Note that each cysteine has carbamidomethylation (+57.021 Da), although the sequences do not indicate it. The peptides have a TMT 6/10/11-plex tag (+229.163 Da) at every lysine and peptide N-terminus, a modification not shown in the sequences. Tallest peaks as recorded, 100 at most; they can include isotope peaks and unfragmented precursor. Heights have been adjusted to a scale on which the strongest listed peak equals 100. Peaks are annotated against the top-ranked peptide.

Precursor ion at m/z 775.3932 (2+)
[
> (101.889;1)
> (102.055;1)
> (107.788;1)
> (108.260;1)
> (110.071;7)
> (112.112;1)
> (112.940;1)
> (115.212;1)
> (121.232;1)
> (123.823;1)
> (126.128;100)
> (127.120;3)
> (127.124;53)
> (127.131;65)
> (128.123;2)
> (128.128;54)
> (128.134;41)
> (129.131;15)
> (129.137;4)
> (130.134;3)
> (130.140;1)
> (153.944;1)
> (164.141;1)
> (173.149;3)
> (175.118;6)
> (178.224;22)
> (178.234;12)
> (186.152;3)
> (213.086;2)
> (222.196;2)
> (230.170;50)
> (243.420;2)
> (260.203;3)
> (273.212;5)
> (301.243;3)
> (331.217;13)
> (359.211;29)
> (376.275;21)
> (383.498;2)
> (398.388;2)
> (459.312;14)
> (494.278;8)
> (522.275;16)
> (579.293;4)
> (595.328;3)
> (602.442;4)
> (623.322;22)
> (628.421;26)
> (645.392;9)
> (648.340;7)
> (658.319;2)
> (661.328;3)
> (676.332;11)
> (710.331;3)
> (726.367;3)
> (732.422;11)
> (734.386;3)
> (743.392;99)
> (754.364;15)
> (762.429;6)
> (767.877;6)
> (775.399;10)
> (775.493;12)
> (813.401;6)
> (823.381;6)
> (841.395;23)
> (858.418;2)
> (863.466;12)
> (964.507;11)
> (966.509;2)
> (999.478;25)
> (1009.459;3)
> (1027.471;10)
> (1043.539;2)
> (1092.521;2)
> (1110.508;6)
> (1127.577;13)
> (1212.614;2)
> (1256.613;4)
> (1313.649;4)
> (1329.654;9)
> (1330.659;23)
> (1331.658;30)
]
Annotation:
- 376.275: y1 +K
- 359.211: b1 +E
- 522.275: b2 +Y
- 623.322: b3 +T
- 754.364: b4 +M
- 841.395: b5 +S
- 1027.471: b6 +W
- 459.312: y2-CH4SO
- 645.392: y3-CH4SO
- 732.422: y4-CH4SO
- 863.466: y5-CH4SO
- 964.507: y6-CH4SO
- 1127.577: y7-CH4SO
- 823.381: b5-H2O
- 1009.459: b6-H2O
- 1110.508: b7-CH4SO
- 331.217: a1
- 494.278: a2
- 595.328: a3
- 726.367: a4
- 813.401: a5
- 999.478: a6
- 743.392: prec-CH4SO²⁺
- 102.055: imm. E
- 230.170: tag ion
- 126.128: reporter
- 127.120: reporter
- 127.124: reporter
- 127.131: reporter
- 128.123: reporter
- 128.128: reporter
- 128.134: reporter
- 129.131: reporter
- 129.137: reporter
- 130.134: reporter
- 130.140: reporter
Interpretation: EYTMSWM[Oxidation]K
Certainty: 99%
Modifications: oxidation on M7 | Formula: C64[13C]8H110N12[15N]2O19S2 | Calculated monoisotopic mass: 1548.7722 Da | Precursor error: -0.2 ppm | Bond coverage: 7 of 7 | Taxon: Rattus norvegicus | Observed mass: 1548.772 Da

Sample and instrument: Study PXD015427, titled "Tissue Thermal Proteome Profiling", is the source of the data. The material is from Rattus norvegicus. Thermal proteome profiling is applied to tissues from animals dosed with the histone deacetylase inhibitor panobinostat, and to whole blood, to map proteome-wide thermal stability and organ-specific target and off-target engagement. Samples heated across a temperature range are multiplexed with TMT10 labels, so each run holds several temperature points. Digestion: trypsin. The fragmentation method was HCD, and the measurements were made on Q Exactive.